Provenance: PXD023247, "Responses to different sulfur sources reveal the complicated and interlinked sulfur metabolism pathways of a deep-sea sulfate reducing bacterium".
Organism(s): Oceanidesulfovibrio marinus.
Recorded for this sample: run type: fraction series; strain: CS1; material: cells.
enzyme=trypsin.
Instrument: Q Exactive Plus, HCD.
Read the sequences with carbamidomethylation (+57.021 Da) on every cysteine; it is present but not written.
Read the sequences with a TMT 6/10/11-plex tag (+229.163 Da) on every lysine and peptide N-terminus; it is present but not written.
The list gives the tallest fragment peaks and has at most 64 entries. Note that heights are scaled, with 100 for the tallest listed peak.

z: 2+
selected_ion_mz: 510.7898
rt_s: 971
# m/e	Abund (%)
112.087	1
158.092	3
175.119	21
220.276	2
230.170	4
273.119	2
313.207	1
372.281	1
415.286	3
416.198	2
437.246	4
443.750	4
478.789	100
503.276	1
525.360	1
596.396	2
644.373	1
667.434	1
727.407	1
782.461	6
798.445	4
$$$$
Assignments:
175.12  y1
644.37  y6
158.09  y1-NH3
273.12  y2-NH3
525.36  b3-CH4SO
596.40  b4-CH4SO
667.43  b5-CH4SO
782.46  b6-CH4SO
478.79  precursor-CH4SO++
112.09  Imm-R-NH3
230.17  whole tag
Possible peptides:
1. M[+15.9949]LVAADR, 90%
Molecular formula: C40[13C]4H78N11[15N]O13S
Bonds covered: 2 of 6
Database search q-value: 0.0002
Residues whose order the peaks leave open: L2-D6